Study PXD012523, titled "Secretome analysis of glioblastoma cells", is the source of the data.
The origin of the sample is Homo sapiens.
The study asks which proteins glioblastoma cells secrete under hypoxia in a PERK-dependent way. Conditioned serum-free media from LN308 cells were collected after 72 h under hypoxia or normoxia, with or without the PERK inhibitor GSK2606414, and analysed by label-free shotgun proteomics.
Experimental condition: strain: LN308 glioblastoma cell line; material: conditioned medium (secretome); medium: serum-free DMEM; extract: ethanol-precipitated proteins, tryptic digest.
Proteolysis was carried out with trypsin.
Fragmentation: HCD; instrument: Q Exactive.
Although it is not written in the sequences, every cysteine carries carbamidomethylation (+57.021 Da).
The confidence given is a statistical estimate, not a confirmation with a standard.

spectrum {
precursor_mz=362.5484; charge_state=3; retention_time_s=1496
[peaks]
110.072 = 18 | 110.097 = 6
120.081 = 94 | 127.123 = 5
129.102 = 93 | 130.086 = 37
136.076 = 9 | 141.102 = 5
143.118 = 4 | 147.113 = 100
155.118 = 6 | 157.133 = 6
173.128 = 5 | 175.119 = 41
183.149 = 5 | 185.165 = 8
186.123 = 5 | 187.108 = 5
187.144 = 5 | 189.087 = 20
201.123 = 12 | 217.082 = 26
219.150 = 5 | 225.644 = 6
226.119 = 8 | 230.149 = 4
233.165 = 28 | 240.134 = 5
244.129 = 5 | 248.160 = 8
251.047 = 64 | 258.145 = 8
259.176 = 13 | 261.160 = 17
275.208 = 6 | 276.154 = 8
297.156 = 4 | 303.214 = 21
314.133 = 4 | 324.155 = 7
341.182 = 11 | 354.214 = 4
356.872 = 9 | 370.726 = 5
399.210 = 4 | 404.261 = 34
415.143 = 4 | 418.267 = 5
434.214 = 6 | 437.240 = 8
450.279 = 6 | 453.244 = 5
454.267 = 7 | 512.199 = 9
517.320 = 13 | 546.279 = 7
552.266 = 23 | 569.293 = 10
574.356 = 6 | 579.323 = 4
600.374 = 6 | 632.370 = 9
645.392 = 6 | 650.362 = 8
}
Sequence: not identified
Measured neutral mass: 1084.623 Da